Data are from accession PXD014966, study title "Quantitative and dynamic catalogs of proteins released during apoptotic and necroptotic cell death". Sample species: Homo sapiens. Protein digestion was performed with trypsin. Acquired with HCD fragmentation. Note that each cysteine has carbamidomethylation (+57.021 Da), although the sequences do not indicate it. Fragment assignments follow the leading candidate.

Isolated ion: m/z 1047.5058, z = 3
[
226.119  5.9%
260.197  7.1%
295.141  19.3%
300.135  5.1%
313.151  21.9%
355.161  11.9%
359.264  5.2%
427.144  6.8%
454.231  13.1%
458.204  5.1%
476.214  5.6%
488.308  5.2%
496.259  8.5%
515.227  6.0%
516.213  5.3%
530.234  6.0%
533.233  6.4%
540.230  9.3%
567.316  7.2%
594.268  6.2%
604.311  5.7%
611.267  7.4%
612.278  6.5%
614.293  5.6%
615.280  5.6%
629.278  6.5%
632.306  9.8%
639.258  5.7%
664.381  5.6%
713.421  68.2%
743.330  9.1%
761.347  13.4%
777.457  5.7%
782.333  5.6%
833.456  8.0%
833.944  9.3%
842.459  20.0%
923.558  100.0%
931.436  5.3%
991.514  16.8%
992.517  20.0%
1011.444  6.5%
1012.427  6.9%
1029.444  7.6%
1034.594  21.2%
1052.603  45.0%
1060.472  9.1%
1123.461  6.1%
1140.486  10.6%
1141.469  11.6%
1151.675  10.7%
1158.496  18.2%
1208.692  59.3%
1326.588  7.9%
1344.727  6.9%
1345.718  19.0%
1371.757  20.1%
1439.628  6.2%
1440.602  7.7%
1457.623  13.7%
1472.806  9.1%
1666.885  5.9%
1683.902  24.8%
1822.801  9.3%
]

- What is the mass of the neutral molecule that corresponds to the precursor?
  Evaluating 3 × (m/z − 1.00728) gives 3139.496 Da.

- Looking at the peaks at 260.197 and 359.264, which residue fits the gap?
  The spacing of 99.067 matches valine (V), whose residue mass is 99.068.

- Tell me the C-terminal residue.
  Residue: lysine (K).

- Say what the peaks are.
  {"y2 +LK": 260.20, "y3 +V": 359.26, "y4 +E": 488.31, "y6 +PQ": 713.42, "y8 +PL": 923.56, "y9 +E": 1052.60, "y10 +V": 1151.68, "y11 +G": 1208.69, "y12 +Y": 1371.76, "y13 +T": 1472.81, "y15 +PN": 1683.90, "y15^2+": 842.46, "b6": 629.28, "b7 +N": 743.33, "b11": 1029.44, "b12 +E": 1158.50, "b14 +PA": 1326.59, "b15 +M": 1457.62, "y9-18": 1034.59, "y15-17": 1666.89, "y15-18^2+": 833.46, "y15-17^2+": 833.94, "b4-18": 427.14, "b5-18": 540.23, "b6-18": 611.27, "b8-18": 782.33, "b11-18": 1011.44, "b11-17": 1012.43, "b12-18": 1140.49, "b12-17": 1141.47, "b15-18": 1439.63, "b15-17": 1440.60, "internal PQ": 226.12, "internal PNT-18": 295.14, "internal PNT": 313.15, "internal PQE": 355.16, "internal PQEV": 454.23, "internal PNTY": 476.21, "internal PNTYG": 533.23, "internal PQEVL": 567.32, "internal PAMPNT": 612.28, "internal PNTYGV": 632.31}

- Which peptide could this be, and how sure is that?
  1) EEEGLANGSAAEPAMPNTYGVEPLPQEVLK | 99%